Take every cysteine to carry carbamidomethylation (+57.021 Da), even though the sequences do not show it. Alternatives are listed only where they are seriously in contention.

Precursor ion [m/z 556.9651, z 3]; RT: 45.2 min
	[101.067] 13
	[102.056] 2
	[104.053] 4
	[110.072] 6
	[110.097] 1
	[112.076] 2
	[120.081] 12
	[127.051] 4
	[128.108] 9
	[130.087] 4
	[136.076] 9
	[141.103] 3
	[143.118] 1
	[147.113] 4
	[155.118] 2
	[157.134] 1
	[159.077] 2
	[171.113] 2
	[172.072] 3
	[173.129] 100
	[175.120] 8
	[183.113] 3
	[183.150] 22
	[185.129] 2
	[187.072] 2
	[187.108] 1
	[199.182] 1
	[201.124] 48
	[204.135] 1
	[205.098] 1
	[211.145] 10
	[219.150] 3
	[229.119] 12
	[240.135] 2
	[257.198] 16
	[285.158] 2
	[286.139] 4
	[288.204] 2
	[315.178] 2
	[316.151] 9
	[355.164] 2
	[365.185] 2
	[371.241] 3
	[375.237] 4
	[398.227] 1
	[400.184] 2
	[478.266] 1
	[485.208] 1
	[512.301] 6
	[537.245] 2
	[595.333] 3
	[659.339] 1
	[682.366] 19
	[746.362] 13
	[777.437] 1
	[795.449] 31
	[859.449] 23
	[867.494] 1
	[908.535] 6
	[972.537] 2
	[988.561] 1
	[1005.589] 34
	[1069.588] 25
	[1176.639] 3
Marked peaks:
a2: 173.129
b2: 201.124
y9-CH4SO: 1005.589
y7-CH4SO: 795.449
y9: 1069.588
y7: 859.449
PI-CO internal: 183.150
y6-CH4SO: 682.366
y6: 746.362
DI internal: 229.119
PI internal: 211.145
b3: 316.151
y1: 175.120
y4: 512.301
y8-CH4SO: 908.535
H immonium: 110.072
y3: 375.237
DIG internal: 286.139
M immonium: 104.053
GN internal: 172.072
y5-CH4SO: 595.333
b2-H2O: 183.113
DIGN internal: 400.184
y8: 972.537
y2: 288.204
IG internal: 171.113
IGN internal: 285.158
IG-CO internal: 143.118
y5: 659.339
Possible peptides:
1. TVDIGNPILSM(ox)HSIR (99%)
Formula: C71H121N21O23S
Calculated monoisotopic mass: 1667.8665 Da
Error: +4.2 ppm
Explained intensity: 77%
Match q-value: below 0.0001
Source protein: M18 family aminopeptidase (HMPREF9195_01583, A0AA87NQY1)
Residues whose order the peaks leave open: T1-V2, I4-N6

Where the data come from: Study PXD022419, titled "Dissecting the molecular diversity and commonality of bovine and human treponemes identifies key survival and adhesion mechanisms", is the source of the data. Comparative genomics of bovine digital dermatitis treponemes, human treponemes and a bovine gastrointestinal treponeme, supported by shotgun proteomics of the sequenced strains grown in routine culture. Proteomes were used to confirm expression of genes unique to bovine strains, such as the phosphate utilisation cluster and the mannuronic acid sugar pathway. Experimental condition: material: cell pellet. The protease used was trypsin. The instrument used was Q Exactive.